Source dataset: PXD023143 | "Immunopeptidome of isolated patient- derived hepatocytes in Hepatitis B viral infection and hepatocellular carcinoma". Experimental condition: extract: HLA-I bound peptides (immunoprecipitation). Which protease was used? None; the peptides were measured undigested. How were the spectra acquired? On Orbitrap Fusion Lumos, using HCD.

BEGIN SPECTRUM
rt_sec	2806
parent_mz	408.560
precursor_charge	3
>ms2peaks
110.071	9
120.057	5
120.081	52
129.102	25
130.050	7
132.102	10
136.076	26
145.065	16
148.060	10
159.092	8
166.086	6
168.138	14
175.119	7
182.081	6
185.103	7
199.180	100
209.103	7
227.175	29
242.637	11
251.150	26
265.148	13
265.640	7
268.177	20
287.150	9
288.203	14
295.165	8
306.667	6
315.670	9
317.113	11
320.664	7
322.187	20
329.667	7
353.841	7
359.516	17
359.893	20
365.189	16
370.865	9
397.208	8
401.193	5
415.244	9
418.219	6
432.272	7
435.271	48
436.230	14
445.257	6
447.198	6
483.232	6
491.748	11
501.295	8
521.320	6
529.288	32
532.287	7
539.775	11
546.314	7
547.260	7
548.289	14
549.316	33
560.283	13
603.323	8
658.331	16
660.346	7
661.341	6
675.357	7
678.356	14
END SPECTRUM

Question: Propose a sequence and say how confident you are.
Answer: KRFNENFRI
Reliability: 99%

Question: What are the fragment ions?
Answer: 132.10 -> y1+, 288.20 -> y2+, 435.27 -> y3+, 549.32 -> y4+, 678.36 -> y5+, 548.29 -> y8++, 432.27 -> b3+, 546.31 -> b4+, 675.36 -> b5+, 532.29 -> y4-NH3+, 660.35 -> y5-H2O+, 539.78 -> y8-NH3++, 268.18 -> b2-NH3+, 415.24 -> b3-NH3+, 529.29 -> b4-NH3+, 265.15 -> b4-NH3++, 658.33 -> b5-NH3+, 329.67 -> b5-NH3++, 418.22 -> RFN internal, 547.26 -> RFNE internal, 120.08 -> immonium F

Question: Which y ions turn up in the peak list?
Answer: y1, y2, y3, y4, y5 and y8.

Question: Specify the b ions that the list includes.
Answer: b3, b4 and b5.

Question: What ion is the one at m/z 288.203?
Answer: That peak, m/z 288.203, is y2+: the last 2 residues (RI), charge 1+.

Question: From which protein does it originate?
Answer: Cytochrome P450 2C8 (CYP2C8, P10632), residues 199 to 207.